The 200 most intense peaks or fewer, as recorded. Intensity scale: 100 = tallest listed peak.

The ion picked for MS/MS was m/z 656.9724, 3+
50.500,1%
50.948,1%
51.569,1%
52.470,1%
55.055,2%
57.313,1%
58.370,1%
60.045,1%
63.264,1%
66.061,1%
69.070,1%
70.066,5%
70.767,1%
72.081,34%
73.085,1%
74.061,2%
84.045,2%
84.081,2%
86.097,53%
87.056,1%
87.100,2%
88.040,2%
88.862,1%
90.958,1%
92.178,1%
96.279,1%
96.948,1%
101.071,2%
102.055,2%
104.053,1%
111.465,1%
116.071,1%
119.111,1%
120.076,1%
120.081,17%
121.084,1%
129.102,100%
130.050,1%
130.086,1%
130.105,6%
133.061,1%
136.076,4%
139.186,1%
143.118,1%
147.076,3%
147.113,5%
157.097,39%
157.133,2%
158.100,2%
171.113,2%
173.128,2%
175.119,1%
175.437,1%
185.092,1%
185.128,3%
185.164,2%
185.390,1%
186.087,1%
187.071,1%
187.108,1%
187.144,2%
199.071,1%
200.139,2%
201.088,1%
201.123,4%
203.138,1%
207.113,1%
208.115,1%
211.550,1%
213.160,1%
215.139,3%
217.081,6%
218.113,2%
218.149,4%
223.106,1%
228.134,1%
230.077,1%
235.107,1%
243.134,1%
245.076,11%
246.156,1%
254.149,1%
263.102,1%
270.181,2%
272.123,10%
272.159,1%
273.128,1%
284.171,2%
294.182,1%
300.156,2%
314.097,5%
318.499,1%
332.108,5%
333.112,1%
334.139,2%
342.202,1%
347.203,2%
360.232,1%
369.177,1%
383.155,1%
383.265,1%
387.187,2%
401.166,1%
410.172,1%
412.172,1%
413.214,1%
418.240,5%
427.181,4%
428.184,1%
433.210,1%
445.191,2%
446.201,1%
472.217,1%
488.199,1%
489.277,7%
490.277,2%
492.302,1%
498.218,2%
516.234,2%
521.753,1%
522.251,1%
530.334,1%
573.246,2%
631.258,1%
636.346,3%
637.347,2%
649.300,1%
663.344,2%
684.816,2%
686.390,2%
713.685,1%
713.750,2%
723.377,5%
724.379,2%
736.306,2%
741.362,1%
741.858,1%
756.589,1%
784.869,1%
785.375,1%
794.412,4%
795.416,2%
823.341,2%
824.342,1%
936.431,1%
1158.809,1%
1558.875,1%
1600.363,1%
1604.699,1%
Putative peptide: GVDESLADFVLSYC[Carbamidomethyl]EHK
Reliability: very high, 99%
Mods: carbamidomethylation on C14
Explained intensity: 74%
Bond coverage: 13 of 16
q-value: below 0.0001
Species: Cryptococcus neoformans
Neutral mass: 1967.895 Da
Order taken from the database: G1-V2, D8-V10
Identified fragments: 60.05: immonium S, 72.08: immonium V, 73.09: immonium V 13C, 74.06: y1++, 84.05: immonium E-H2O, 84.08: immonium K-NH3, 86.10: immonium L/I, 87.10: immonium L/I 13C, 88.04: immonium D, 102.06: immonium E, 120.08: immonium F, 121.08: immonium F 13C, 129.10: a2, 130.09: y1-NH3, 130.11: a2 13C, 136.08: immonium Y, 147.11: y1, 157.10: b2, 157.13: int(LA-CO), 158.10: b2 13C, 173.13: int(SL-CO), 185.13: int(LA), 185.16: int(VL-CO), 187.07: int(AD), 199.07: int(ES-H2O), 201.12: int(SL), 207.11: y3++, 213.16: int(VL), 217.08: int(ES), 235.11: int(DF-CO), 245.08: int(DE), 263.10: int(DF), 272.12: b3, 273.13: b3 13C, 284.17: y2, 300.16: int(LAD), 314.10: int(DES-H2O), 332.11: int(DES), 333.11: int(DES) 13C, 334.14: int(ADF), 383.16: b4-H2O, 387.19: int(SLAD), 401.17: b4, 412.17: y6++, 413.21: y3, 433.21: int(ADFV), 445.19: int(DESL), 488.20: b5, 573.25: y4, 649.30: y10++, 684.82: y11++, 736.31: y5, 741.36: y12++, 741.86: y12++ 13C, 784.87: y13++, 785.38: y13++ 13C, 823.34: y6, 824.34: y6 13C, 936.43: y7
Looks chimeric with: ITGSGC[Carbamidomethyl]QLGSVIASFAATAR [z=3] - 175.12: y1, 215.14: b2, 246.16: y2, 272.16: b3, 347.20: y3, 418.24: y4, 489.28: y5, 636.35: y6, 723.38: y7, 794.41: y8

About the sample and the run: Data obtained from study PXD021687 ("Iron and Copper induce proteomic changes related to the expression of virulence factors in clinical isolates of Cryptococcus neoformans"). Derived from Cryptococcus neoformans VNI. Sample details: strain: clinical isolate 2807 (VNI); material: cytoplasmic protein extract of yeast cells; medium: minimal medium. For digestion, trypsin was used. MS used: Q Exactive HF.